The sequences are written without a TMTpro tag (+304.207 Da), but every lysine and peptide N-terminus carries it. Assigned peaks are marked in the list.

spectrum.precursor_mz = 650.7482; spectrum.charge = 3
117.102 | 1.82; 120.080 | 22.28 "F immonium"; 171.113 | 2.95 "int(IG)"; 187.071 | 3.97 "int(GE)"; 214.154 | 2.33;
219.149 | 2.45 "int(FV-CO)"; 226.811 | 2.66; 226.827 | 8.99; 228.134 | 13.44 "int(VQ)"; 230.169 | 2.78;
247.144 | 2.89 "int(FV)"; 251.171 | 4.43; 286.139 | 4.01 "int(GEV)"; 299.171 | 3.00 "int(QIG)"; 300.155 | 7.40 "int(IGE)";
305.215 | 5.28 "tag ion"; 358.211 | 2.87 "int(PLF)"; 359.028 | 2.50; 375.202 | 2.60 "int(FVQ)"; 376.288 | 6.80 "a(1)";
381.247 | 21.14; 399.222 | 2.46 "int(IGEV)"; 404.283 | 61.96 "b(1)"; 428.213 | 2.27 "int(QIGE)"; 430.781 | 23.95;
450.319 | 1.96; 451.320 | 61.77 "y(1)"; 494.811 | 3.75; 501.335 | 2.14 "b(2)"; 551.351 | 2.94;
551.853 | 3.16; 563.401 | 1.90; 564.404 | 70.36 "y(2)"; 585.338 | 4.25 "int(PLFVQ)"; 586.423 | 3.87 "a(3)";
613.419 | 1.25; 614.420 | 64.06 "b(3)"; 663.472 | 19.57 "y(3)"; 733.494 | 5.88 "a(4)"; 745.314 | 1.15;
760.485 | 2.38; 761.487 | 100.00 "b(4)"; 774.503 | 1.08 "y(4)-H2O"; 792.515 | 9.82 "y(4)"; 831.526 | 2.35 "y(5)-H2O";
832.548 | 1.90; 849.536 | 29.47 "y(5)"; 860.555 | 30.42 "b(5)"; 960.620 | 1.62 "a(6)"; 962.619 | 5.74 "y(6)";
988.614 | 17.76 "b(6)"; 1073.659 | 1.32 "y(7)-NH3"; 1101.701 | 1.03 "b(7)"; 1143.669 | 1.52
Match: VPLFVQIGEVIK 99%
Modifications: only the fixed ones | Molecular formula: C81[13C]14H158N16[15N]4O22 | Explained intensity: 86% | Observed mass: 1949.223 Da | Order taken from the database: none

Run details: The enzyme used for digestion was trypsin. Tandem mass spectra were obtained on Orbitrap Fusion Lumos.